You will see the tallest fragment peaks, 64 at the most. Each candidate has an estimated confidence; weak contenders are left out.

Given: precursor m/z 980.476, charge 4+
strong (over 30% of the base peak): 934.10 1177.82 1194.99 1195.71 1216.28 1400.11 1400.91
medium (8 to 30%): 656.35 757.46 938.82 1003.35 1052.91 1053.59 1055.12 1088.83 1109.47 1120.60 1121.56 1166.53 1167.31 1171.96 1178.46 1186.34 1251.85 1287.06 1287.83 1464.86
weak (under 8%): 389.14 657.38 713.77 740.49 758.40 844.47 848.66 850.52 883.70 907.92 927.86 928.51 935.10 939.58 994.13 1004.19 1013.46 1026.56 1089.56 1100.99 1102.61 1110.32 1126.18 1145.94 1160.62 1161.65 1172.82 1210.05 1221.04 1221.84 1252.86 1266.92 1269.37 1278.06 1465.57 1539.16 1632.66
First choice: unassigned

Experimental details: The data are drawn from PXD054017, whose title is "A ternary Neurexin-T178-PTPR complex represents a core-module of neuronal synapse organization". Species listed for the study: Mus musculus and Rattus norvegicus. Experimental condition: material: brain membrane fraction; treatment: affinity purification with anti-GBRG2; method: Orbitrap Elite, CID top10. The digesting enzyme was trypsin. Fragment tolerance: 0.5 m/z.